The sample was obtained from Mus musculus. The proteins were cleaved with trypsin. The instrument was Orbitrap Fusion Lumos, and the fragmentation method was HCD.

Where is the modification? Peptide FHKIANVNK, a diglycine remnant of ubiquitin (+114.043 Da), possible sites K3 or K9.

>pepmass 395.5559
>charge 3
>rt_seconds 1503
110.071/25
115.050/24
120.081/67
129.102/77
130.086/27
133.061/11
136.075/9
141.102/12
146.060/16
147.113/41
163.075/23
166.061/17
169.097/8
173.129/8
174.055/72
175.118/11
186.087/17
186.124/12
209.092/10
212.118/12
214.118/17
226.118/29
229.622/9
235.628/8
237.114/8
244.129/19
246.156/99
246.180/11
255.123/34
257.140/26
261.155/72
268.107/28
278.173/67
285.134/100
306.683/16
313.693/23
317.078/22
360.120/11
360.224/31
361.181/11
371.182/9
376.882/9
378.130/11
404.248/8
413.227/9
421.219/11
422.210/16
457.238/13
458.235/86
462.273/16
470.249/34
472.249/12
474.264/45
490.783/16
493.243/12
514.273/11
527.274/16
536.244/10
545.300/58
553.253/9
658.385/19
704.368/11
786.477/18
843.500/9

The ion evidence from y1+ at 147.113, y3+ at 360.224 and y5+ at 545.300 matches a modified K3 and not a modification on K9. K3 is the modified position, so the peptide reads FHK(+114.04)IANVNK.

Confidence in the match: 99%
Labelled peaks:
| m/z | ion |
|---|---|
| 147.113 | y1+ |
| 261.155 | y2+ |
| 360.224 | y3+ |
| 474.264 | y4+ |
| 545.300 | y5+ |
| 658.385 | y6+ |
| 285.134 | b2+ |
| 527.274 | b3+ |
| 413.227 | b6++ |
| 129.102 | y1-H2O+ |
| 130.086 | y1-NH3+ |
| 244.129 | y2-NH3+ |
| 457.238 | y4-NH3+ |
| 257.140 | a2+ |
| 110.071 | imm(H) |
| 120.081 | imm(F) |